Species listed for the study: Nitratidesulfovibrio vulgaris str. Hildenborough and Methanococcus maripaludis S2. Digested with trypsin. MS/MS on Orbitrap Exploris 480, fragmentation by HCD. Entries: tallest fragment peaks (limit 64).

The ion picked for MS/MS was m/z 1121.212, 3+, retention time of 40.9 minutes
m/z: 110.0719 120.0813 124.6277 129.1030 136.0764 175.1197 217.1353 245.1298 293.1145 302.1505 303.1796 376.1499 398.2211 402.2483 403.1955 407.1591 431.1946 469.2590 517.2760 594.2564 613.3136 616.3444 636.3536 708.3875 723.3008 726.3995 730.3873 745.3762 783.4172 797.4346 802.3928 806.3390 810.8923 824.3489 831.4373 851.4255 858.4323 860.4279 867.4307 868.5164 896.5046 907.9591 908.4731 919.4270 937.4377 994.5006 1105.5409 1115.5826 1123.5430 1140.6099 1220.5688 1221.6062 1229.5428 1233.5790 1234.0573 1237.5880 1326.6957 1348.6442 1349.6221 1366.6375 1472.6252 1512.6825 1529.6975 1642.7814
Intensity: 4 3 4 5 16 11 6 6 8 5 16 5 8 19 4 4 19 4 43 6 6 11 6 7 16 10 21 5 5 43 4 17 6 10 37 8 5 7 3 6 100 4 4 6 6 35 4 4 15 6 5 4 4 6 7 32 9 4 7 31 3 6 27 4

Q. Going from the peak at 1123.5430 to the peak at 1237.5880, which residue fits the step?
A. A residue mass of 114.0429, that of asparagine (N), matches the observed gap of 114.0450.

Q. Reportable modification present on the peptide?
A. No.

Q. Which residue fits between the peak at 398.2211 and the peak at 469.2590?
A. The distance between the peaks is 71.0379, which fits the residue mass of alanine (A), 71.0371.

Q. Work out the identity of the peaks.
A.
110.0719 imm. H
120.0813 imm. F
136.0764 imm. Y
175.1197 y1
217.1353 int. PF-28
245.1298 int. PF
293.1145 int. EY
302.1505 int. PFG
303.1796 y2
398.2211 b3
402.2483 y3
407.1591 int. YEN
431.1946 int. PFGE
469.2590 b4
517.2760 y4
594.2564 int. PFGEY
613.3136 b6
616.3444 y5
708.3875 b7-18
723.3008 int. PFGEYE
726.3995 b7
730.3873 y6
745.3762 b14(2+)
797.4346 b8
831.4373 y7
851.4255 b16-18(2+)
860.4279 b16(2+)
896.5046 b9
907.9591 b17-18(2+)
994.5006 y8
1105.5409 y9-18
1123.5430 y9
1220.5688 y10-17
1237.5880 y10
1326.6957 b13
1366.6375 y11
1512.6825 y12-17
1529.6975 y12
1642.7814 y13

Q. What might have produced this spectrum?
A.
#1 IFHAGSLAVPFGEYETLYENEYTNVDVQR (0.99)

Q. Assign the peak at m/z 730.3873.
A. The ion y6 gives the peak at m/z 730.3873; it corresponds to the last 6 residues (NVDVQR), charge 1+.

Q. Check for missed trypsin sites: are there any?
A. No missed cleavages.

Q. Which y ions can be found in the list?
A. y1, y2, y3, y4, y5, y6, y7, y8, y9, y10, y11, y12 and y13.